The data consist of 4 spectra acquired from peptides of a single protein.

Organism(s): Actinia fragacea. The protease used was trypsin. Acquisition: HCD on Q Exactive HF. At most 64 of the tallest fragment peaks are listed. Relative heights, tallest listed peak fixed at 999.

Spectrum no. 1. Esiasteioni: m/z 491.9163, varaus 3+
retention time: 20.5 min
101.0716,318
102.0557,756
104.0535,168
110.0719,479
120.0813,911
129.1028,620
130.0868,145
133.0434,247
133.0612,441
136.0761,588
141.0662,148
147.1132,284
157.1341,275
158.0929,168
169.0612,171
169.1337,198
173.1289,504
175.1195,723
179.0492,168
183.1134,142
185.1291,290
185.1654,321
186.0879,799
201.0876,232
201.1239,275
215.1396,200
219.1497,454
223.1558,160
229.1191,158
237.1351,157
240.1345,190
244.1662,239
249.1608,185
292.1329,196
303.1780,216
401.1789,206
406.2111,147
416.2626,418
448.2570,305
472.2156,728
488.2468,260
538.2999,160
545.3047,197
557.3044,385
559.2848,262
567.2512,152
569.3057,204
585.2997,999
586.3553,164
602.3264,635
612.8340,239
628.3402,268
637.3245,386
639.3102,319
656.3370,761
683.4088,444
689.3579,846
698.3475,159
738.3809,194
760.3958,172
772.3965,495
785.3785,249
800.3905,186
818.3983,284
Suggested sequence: RDEALAESGELQR, high, 99%
Peak annotations:
101.0716,318 = imm Q
102.0557,756 = imm E
104.0535,168 = ?
110.0719,479 = ?
120.0813,911 = ?
129.1028,620 = ?
130.0868,145 = ?
133.0434,247 = ?
133.0612,441 = ?
136.0761,588 = ?
141.0662,148 = ?
147.1132,284 = ?
157.1341,275 = ?
158.0929,168 = y1-NH3
169.0612,171 = ?
169.1337,198 = ?
173.1289,504 = ?
175.1195,723 = y1
179.0492,168 = ?
183.1134,142 = ?
185.1291,290 = ?
185.1654,321 = ?
186.0879,799 = ?
201.0876,232 = ?
201.1239,275 = ?
215.1396,200 = ?
219.1497,454 = ?
223.1558,160 = ?
229.1191,158 = ?
237.1351,157 = ?
240.1345,190 = ?
244.1662,239 = ?
249.1608,185 = ?
292.1329,196 = ?
303.1780,216 = y2
401.1789,206 = b3
406.2111,147 = ?
416.2626,418 = y3
448.2570,305 = ?
472.2156,728 = b4
488.2468,260 = ?
538.2999,160 = ?
545.3047,197 = y4
557.3044,385 = a5
559.2848,262 = ?
567.2512,152 = ?
569.3057,204 = ?
585.2997,999 = b5
586.3553,164 = ?
602.3264,635 = y5
612.8340,239 = ?
628.3402,268 = a6
637.3245,386 = ?
639.3102,319 = b6-NH3
656.3370,761 = b6
683.4088,444 = ?
689.3579,846 = y6
698.3475,159 = ?
738.3809,194 = ?
760.3958,172 = ?
772.3965,495 = ?
785.3785,249 = b7
800.3905,186 = y7-H2O
818.3983,284 = y7

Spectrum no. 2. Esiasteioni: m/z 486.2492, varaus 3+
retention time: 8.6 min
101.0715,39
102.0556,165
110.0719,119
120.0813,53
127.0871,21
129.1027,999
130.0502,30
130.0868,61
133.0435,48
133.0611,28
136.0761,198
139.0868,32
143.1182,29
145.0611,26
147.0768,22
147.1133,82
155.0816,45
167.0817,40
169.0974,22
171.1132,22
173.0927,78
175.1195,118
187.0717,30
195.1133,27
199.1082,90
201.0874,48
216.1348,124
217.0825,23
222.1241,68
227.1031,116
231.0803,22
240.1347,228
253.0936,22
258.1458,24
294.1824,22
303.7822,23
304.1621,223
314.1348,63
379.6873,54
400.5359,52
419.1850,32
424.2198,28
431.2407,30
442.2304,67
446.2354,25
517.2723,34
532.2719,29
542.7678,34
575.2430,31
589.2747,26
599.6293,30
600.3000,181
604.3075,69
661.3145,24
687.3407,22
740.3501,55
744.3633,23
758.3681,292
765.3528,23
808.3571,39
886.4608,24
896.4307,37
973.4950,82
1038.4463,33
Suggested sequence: EKPESKPEIDER, high, 99%
Peak annotations:
101.0715,39 = ?
102.0556,165 = a1
110.0719,119 = ?
120.0813,53 = ?
127.0871,21 = ?
129.1027,999 = ?
130.0502,30 = ?
130.0868,61 = ?
133.0435,48 = ?
133.0611,28 = ?
136.0761,198 = ?
139.0868,32 = ?
143.1182,29 = ?
145.0611,26 = ?
147.0768,22 = ?
147.1133,82 = ?
155.0816,45 = ?
167.0817,40 = ?
169.0974,22 = b3-H2O^2
171.1132,22 = ?
173.0927,78 = ?
175.1195,118 = y1
187.0717,30 = ?
195.1133,27 = ?
199.1082,90 = ?
201.0874,48 = ?
216.1348,124 = ?
217.0825,23 = ?
222.1241,68 = ?
227.1031,116 = ?
231.0803,22 = ?
240.1347,228 = b2-H2O
253.0936,22 = ?
258.1458,24 = b2
294.1824,22 = ?
303.7822,23 = ?
304.1621,223 = y2
314.1348,63 = int(PES)
379.6873,54 = y6^2
400.5359,52 = y10^3
419.1850,32 = y3
424.2198,28 = ?
431.2407,30 = ?
442.2304,67 = int(KPES)
446.2354,25 = ?
517.2723,34 = ?
532.2719,29 = y4
542.7678,34 = y9-H2O^2
575.2430,31 = ?
589.2747,26 = ?
599.6293,30 = ?
600.3000,181 = y10^2
604.3075,69 = ?
661.3145,24 = y5
687.3407,22 = ?
740.3501,55 = y6-H2O
744.3633,23 = ?
758.3681,292 = y6
765.3528,23 = ?
808.3571,39 = ?
886.4608,24 = y7
896.4307,37 = ?
973.4950,82 = y8
1038.4463,33 = ?

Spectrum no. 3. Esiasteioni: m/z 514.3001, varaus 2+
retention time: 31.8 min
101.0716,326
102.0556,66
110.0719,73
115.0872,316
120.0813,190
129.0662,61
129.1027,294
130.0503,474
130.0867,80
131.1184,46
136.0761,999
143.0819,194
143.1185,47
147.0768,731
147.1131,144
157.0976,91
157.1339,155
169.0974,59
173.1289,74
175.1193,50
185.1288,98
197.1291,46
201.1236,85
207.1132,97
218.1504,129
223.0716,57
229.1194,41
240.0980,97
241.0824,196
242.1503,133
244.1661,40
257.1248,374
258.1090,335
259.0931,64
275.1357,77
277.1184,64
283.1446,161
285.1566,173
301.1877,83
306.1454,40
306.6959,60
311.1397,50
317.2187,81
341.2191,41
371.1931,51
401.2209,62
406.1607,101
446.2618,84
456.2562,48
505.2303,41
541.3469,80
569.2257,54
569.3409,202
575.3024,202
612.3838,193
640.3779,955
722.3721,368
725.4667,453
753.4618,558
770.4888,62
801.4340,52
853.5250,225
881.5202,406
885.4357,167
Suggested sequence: LRDALALQQ, high, 99%
Peak annotations:
101.0716,326 = imm Q
102.0556,66 = ?
110.0719,73 = ?
115.0872,316 = ?
120.0813,190 = ?
129.0662,61 = y1-H2O
129.1027,294 = ?
130.0503,474 = y1-NH3
130.0867,80 = ?
131.1184,46 = ?
136.0761,999 = ?
143.0819,194 = ?
143.1185,47 = ?
147.0768,731 = y1
147.1131,144 = ?
157.0976,91 = ?
157.1339,155 = ?
169.0974,59 = ?
173.1289,74 = ?
175.1193,50 = ?
185.1288,98 = ?
197.1291,46 = ?
201.1236,85 = ?
207.1132,97 = ?
218.1504,129 = ?
223.0716,57 = ?
229.1194,41 = ?
240.0980,97 = ?
241.0824,196 = ?
242.1503,133 = ?
244.1661,40 = ?
257.1248,374 = y2-H2O
258.1090,335 = y2-NH3
259.0931,64 = ?
275.1357,77 = y2
277.1184,64 = ?
283.1446,161 = ?
285.1566,173 = ?
301.1877,83 = ?
306.1454,40 = ?
306.6959,60 = ?
311.1397,50 = ?
317.2187,81 = ?
341.2191,41 = ?
371.1931,51 = y3-NH3
401.2209,62 = ?
406.1607,101 = ?
446.2618,84 = ?
456.2562,48 = b4
505.2303,41 = ?
541.3469,80 = a5
569.2257,54 = ?
569.3409,202 = b5
575.3024,202 = ?
612.3838,193 = a6
640.3779,955 = b6
722.3721,368 = ?
725.4667,453 = a7
753.4618,558 = b7
770.4888,62 = ?
801.4340,52 = ?
853.5250,225 = a8
881.5202,406 = b8
885.4357,167 = ?

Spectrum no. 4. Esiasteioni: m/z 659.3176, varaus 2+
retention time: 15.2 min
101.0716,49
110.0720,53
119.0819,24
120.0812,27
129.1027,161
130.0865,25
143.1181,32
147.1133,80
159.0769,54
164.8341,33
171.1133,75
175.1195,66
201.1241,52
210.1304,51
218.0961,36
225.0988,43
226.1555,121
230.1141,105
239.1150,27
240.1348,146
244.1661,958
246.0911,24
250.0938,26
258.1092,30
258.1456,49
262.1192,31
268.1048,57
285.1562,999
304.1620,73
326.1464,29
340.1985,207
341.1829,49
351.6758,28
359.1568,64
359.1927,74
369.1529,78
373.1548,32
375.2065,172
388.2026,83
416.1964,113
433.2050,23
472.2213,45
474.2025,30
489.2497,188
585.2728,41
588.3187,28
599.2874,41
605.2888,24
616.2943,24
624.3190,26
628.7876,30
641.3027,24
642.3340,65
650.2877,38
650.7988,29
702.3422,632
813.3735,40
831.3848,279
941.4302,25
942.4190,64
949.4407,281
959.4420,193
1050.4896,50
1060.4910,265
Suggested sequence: ASVTQEPTAEER, high, 99%
Peak annotations:
101.0716,49 = imm Q
110.0720,53 = ?
119.0819,24 = ?
120.0812,27 = ?
129.1027,161 = ?
130.0865,25 = ?
143.1181,32 = ?
147.1133,80 = ?
159.0769,54 = b2
164.8341,33 = ?
171.1133,75 = ?
175.1195,66 = y1
201.1241,52 = ?
210.1304,51 = ?
218.0961,36 = ?
225.0988,43 = ?
226.1555,121 = ?
230.1141,105 = ?
239.1150,27 = ?
240.1348,146 = b3-H2O
244.1661,958 = ?
246.0911,24 = ?
250.0938,26 = ?
258.1092,30 = ?
258.1456,49 = b3
262.1192,31 = ?
268.1048,57 = ?
285.1562,999 = ?
304.1620,73 = y2
326.1464,29 = ?
340.1985,207 = ?
341.1829,49 = b4-H2O
351.6758,28 = y6^2
359.1568,64 = int(TQE)
359.1927,74 = b4
369.1529,78 = ?
373.1548,32 = ?
375.2065,172 = ?
388.2026,83 = ?
416.1964,113 = y7^2
433.2050,23 = y3
472.2213,45 = ?
474.2025,30 = ?
489.2497,188 = ?
585.2728,41 = ?
588.3187,28 = ?
599.2874,41 = ?
605.2888,24 = y5
616.2943,24 = b6
624.3190,26 = ?
628.7876,30 = ?
641.3027,24 = ?
642.3340,65 = ?
650.2877,38 = ?
650.7988,29 = precursor-NH3^2
702.3422,632 = y6
813.3735,40 = y7-H2O
831.3848,279 = y7
941.4302,25 = y8-H2O
942.4190,64 = y8-NH3
949.4407,281 = ?
959.4420,193 = y8
1050.4896,50 = ?
1060.4910,265 = y9

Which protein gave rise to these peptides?
Spectrin beta chain (LOC116290061, A0A6P8HCV3, Actinia tenebrosa).